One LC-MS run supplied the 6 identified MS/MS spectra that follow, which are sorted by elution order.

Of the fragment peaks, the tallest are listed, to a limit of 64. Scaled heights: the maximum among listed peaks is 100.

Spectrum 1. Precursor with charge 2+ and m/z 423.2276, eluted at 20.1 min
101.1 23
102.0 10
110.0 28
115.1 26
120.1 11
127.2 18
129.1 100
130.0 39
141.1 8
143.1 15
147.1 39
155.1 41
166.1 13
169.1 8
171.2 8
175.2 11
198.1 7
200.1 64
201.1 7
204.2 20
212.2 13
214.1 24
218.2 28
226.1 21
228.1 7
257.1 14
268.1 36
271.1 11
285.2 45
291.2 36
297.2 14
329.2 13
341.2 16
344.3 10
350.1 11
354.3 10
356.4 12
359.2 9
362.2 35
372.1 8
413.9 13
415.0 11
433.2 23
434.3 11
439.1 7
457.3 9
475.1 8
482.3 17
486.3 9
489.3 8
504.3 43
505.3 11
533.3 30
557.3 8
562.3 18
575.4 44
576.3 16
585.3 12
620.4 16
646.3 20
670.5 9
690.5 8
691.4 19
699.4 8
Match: AGAAAAAASGK (prob. 0.99)
Ion assignments:
ion	m/z
a2	101.1
b2	129.1
y1	147.1
b3	200.1
y2	204.2
b4	271.1
y3	291.2
y4	362.2
y5	433.2
y6-H2O	486.3
y6	504.3
y6 isotope	505.3
y7-H2O	557.3
y7	575.4
y7 isotope	576.3
y8	646.3

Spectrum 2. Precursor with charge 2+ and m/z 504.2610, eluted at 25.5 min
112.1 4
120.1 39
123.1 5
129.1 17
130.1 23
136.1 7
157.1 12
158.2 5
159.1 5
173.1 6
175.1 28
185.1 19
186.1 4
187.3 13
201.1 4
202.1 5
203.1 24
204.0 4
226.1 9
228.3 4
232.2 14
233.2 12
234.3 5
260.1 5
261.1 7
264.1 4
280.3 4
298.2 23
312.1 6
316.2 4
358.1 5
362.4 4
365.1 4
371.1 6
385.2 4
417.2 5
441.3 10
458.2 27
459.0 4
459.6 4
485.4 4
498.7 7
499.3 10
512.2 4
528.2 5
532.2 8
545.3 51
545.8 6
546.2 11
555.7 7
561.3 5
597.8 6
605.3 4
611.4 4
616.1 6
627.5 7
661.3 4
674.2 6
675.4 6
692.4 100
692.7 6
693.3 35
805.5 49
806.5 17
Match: TTIFSPEGR (prob. 0.95)
Ion assignments:
ion	m/z
imm. F	120.1
y1-H2O	157.1
a2 or y1	175.1
b2-H2O	185.1
b2	203.1
y2	232.2
b3-H2O	298.2
b3	316.2
y4-NH3	441.3
y4	458.2
y5-NH3	528.2
b5-H2O	532.2
y5	545.3
y6	692.4
y7	805.5
y7 isotope	806.5

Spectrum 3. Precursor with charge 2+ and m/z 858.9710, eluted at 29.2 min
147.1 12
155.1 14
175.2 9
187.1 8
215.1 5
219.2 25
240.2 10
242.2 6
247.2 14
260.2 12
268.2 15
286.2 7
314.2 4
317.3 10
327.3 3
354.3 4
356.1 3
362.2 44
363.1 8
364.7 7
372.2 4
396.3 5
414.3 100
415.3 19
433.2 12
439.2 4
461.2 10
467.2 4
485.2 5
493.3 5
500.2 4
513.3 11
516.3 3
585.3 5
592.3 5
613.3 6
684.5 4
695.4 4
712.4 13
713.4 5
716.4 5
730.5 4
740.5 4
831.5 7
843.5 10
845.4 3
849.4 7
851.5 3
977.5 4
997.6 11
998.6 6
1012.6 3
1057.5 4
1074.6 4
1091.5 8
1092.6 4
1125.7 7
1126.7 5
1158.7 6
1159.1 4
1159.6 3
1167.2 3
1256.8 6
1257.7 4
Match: FVDVMKEQNIVPGIK (prob. 0.99)
Ion assignments:
ion	m/z
y1	147.1
a2	219.2
y2-H2O	242.2
b2	247.2
y2	260.2
y3	317.3
b3	362.2
b3 isotope	363.1
y4-H2O	396.3
y4	414.3
y4 isotope	415.3
a4	433.2
b4	461.2
y5	513.3
b5	592.3
y7	740.5
b7-H2O	831.5
b7	849.4
y8-NH3	851.5
b8	977.5
y9	997.6
y9 isotope	998.6
b9-NH3	1074.6
b9	1091.5
b9 isotope	1092.6
y10	1125.7
y10 isotope	1126.7
y11	1256.8
y11 isotope	1257.7

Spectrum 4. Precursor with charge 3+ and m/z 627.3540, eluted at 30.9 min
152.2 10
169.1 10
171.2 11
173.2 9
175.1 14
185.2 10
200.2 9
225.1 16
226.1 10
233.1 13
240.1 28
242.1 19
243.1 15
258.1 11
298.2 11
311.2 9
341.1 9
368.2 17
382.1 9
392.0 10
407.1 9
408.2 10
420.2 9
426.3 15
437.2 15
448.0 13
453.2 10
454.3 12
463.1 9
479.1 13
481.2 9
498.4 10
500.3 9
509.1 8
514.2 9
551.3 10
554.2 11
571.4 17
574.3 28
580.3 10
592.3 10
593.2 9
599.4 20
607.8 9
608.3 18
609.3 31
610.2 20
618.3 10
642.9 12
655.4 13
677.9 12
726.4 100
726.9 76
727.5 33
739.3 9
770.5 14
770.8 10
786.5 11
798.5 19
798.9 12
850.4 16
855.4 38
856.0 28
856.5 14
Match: AVNGSPAAAAAAAAAALSLRR (prob. 0.90)
Ion assignments:
ion	m/z
b2	171.2
y1	175.1
y3-H2O	426.3
y10++	500.3
y12++	571.4
b7-NH3	580.3
y15++	677.9
y16++	726.4
b9	739.3
y7	786.5
y18++	798.5
y19++	855.4

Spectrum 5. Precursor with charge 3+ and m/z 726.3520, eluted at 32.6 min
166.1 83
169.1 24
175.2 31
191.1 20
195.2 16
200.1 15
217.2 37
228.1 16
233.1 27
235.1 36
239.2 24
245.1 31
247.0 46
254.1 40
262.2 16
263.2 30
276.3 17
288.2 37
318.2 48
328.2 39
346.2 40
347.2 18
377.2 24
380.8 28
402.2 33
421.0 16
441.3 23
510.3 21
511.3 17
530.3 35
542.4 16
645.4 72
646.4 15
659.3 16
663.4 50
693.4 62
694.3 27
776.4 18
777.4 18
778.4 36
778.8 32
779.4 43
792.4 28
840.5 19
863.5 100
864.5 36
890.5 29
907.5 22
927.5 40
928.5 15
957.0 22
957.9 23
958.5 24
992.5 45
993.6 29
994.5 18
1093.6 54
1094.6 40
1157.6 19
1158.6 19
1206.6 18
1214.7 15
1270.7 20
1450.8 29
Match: VM(+15.99)APFTPFLTESM(+15.99)YQNLR (prob. 0.99)
Ion assignments:
ion	m/z
y1	175.2
b2	247.0
y2	288.2
b3	318.2
b7++	380.8
y3	402.2
y6++	421.0
y4	530.3
b6-H2O	645.4
b6-H2O isotope	646.4
b6	663.4
y5	693.4
y5 isotope	694.3
y6	840.5
b8	907.5
y7	927.5
y7 isotope	928.5
y16-H2O++	957.0
y9	1157.6
y10	1270.7

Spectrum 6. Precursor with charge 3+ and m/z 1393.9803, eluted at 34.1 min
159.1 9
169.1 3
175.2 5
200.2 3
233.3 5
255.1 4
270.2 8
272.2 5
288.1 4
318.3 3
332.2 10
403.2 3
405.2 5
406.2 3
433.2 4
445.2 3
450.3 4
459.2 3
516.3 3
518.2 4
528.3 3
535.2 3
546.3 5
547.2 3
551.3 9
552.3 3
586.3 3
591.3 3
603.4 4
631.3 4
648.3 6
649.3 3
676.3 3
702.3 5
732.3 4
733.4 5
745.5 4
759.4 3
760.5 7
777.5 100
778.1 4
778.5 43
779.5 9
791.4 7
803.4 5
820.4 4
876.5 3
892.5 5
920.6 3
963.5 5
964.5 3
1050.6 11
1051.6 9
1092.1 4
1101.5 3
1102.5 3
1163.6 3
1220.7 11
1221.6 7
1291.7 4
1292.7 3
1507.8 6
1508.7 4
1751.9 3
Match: WLGPYSENATPAYLTGEFPGDYGWDTAGLSADPETFKR (prob. 0.90)
Ion assignments:
ion	m/z
imm. W	159.1
y1	175.2
a2	272.2
y3	450.3
y4	551.3
y4 isotope	552.3
y6-H2O	759.4
y6-NH3	760.5
y6	777.5
y7	892.5
y8	963.5
y8 isotope	964.5
y9	1050.6
y9 isotope	1051.6
y20++	1092.1
b10-H2O	1101.5
b10-NH3	1102.5
y10	1163.6
y11	1220.7
y11 isotope	1221.6
y12	1291.7
y12 isotope	1292.7
y14	1507.8
y14 isotope	1508.7

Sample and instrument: Sample organism: Chlamydomonas reinhardtii. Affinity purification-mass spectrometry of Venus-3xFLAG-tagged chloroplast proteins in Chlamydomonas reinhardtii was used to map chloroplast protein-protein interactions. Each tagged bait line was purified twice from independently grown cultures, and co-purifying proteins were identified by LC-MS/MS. enzyme=trypsin. Spectrometer: Orbitrap Fusion Lumos. Expect fragment mass errors of up to 0.5 m/z.